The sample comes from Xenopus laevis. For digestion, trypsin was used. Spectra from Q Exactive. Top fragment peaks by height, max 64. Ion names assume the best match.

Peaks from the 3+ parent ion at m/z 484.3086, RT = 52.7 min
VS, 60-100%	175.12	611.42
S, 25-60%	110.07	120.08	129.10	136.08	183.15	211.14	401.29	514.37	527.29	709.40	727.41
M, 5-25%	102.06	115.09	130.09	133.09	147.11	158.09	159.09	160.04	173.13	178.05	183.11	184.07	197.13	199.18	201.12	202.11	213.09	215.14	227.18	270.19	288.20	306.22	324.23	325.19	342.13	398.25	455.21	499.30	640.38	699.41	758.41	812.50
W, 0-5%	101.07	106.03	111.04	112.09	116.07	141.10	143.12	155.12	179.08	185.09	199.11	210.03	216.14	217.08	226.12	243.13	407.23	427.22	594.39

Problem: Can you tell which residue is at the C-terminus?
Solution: Arginine, R.

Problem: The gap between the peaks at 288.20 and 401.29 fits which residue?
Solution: Observed 113.09, residue mass 113.08, matched to leucine or isoleucine (L/I).

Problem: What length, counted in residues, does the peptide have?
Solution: It contains 12 residues.

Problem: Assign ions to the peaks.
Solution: 175.12 is y1, 288.20 is y2, 401.29 is y3, 514.37 is y4, 611.42 is y5, 306.22 is y5++, 270.19 is b2, 398.25 is b3, 527.29 is b4, 640.38 is b5, 727.41 is b6, 158.09 is y1-NH3, 594.39 is y5-NH3, 709.40 is b6-H2O, 499.30 is a4, 699.41 is a6, 324.23 is internal-IPL, 101.07 is Imm-Q, 102.06 is Imm-E, 112.09 is Imm-R-NH3

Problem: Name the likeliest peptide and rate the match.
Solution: RLQELSIPLLLR
Assignment confidence: near certain, 99%

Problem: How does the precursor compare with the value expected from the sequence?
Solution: Calculation gives m/z 484.3083, hence an error of +0.6 ppm.

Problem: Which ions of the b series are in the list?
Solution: b2, b3, b4, b5 and b6.